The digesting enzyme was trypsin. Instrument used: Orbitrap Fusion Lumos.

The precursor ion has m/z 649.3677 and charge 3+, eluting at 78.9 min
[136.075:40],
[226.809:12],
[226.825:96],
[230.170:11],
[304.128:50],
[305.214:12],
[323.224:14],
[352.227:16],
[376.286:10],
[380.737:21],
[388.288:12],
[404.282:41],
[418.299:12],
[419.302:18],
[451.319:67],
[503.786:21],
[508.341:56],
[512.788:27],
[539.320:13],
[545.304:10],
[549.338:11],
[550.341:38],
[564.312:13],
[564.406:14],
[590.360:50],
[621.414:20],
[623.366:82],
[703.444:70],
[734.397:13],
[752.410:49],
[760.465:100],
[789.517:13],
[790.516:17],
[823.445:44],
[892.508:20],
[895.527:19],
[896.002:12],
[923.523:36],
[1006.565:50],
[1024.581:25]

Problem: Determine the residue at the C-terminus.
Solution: Lysine (K)

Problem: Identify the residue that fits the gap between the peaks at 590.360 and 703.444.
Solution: The spacing comes out at 113.084. That corresponds to leucine or isoleucine (L/I), residue mass 113.084.

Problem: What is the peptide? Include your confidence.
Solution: [+304.2071]-VWLGYTVAEN[+0.9840]GK[+304.2071]
Confidence: secure, 99%

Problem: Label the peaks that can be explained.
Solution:
760.465  b4
623.366  y3
703.444  b3
451.319  y1
508.341  y2
1006.565  b6-H2O
590.360  b2
752.410  y4
823.445  y5
404.282  b1
136.075  immonium Y
923.523  b5
1024.581  b6
734.397  y4-H2O
305.214  cleaved tag
376.286  a1